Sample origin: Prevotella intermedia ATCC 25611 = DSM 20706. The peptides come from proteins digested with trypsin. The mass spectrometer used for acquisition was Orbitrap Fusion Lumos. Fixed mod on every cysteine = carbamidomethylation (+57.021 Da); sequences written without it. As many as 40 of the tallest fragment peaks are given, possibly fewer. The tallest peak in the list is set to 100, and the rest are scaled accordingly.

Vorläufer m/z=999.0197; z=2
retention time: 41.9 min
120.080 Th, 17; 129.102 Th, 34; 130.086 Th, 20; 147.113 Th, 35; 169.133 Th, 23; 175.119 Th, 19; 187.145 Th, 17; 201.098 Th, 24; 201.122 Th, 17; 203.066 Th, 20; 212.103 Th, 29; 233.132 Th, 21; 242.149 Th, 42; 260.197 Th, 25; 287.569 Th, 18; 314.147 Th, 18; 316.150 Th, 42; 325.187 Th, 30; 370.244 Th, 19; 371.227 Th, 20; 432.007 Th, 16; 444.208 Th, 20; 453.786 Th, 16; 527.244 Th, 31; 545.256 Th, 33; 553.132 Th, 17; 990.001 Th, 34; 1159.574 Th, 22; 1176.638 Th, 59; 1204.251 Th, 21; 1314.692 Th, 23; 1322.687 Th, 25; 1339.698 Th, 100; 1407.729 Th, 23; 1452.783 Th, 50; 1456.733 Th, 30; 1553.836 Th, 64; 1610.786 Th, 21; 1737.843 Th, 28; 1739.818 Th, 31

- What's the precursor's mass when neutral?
  1996.025 Da [(m/z − 1.00728) × 2].

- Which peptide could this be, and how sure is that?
  SDLQTIYSDRPVSFQLK - 0.99

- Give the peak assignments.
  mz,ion
120.080,imm F
129.102,y1-H2O
130.086,y1-NH3
147.113,y1
203.066,b2
242.149,internal LQ
260.197,y2
316.150,b3
370.244,y3-H2O
371.227,y3-NH3
444.208,b4
527.244,b5-H2O
545.256,b5
1176.638,y10
1339.698,y11
1452.783,y12
1553.836,y13
1737.843,b15

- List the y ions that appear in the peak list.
  y1, y2, y10, y11, y12 and y13.

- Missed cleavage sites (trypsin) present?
  None.

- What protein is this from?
  PorT family protein (CTM46_03030, A0A2D3LIS7), residues 413 to 429 (other genes whose proteins hold it: 12).